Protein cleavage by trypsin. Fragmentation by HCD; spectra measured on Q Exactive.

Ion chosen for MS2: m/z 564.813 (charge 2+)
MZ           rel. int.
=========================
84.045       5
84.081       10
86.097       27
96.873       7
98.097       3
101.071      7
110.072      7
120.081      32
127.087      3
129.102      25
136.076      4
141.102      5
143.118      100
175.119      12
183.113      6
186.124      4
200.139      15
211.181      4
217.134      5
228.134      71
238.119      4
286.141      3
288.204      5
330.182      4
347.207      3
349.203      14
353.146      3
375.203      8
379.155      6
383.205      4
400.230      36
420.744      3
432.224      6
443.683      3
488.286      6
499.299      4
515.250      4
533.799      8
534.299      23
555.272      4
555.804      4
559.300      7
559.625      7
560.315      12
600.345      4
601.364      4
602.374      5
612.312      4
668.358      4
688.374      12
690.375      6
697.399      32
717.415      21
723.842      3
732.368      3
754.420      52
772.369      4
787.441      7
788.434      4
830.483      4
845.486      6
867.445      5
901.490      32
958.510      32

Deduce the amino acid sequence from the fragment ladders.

Precursor m/z = 564.813, charge = 2+, neutral mass = 1127.611 Da.

y series, read from the C-terminus, beginning at water plus a proton (19.018):
y1 175.119: +156.101 = R
y? 400.230: +225.111 = a gap that may be P + Q (this step gives no order)
y? 499.299: +99.069 = V
y? 600.345: +101.046 = T
y? 697.399: +97.054 = P
y? 754.420: +57.021 = G
y? 901.490: +147.070 = F
y? 958.510: +57.020 = G
Final y -> MH+: 170.11 = L/I with the terminal +57.02

The b ladder begins at 1.007 (a proton) and is read from the N-terminus:
b2 228.134: +227.127 = a gap that may be A + R, or L/I + N, or Q + V (this step gives no order)
b3 375.203: +147.069 = F
b4 432.224: +57.021 = G

Sequence with mass gaps: [Carbamidomethyl]-LGFGPTV[gap 225.111]R. Mass does not tell L from I, so L stands for either.

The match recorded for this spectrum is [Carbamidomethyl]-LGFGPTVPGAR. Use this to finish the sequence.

PGA weighs 225.111, for the gap of 225.111.
The peptide's calculated mass is 1127.609 Da.

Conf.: probable
Assigned peaks: immonium L/I (86.097), immonium F (120.081), a1 (143.118), y1 (175.119), a2 (200.139), b2 (228.134), a3 (347.207), y7(2+) (349.203), b3 (375.203), y4-NH3 (383.205), y4 (400.230), b4 (432.224), y5 (499.299), precursor-H2O(2+) (555.804), y6 (600.345), b6-H2O (612.312), y7 (697.399), y8 (754.420), y9 (901.490), y10 (958.510)